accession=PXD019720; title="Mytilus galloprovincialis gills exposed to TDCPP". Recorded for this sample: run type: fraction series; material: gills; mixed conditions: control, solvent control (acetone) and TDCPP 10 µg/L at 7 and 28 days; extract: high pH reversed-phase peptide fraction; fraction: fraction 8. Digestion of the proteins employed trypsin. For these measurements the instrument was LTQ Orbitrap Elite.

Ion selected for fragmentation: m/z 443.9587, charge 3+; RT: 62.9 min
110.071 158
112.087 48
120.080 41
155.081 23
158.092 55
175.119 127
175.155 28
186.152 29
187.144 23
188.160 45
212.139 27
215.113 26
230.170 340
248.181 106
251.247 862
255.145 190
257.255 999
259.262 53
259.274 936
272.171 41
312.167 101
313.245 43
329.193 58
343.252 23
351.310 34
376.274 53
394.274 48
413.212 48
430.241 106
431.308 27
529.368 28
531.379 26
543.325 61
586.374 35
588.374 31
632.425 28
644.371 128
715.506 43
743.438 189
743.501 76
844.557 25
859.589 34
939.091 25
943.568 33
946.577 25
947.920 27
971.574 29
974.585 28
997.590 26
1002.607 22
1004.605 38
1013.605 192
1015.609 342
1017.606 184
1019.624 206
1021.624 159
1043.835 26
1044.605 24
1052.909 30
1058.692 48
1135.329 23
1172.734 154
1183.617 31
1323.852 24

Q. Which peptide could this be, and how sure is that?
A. [TMT6plex]-K[TMT6plex]VTITGPR
Confidence in the match: 99%

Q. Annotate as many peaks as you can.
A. 230.170 = tag ion, 255.145 = y2-NH3+, 743.438 = y7+, 644.371 = y6+, 175.119 = y1+, 430.241 = y4+, 312.167 = y3-NH3+, 543.325 = y5+, 329.193 = y3+, 158.092 = y1-NH3+, 394.274 = b3++, 413.212 = y4-NH3+, 1058.692 = b6+, 112.087 = R-NH3 immonium, 272.171 = y2+

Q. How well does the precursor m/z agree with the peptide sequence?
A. Calculation gives m/z 443.9588, hence an error of -0.2 ppm.

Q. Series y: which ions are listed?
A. y1, y2, y3, y4, y5, y6 and y7.

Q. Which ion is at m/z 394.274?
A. m/z 394.274 is labelled b3++, which refers to the first 3 residues (KVT), charge 2+.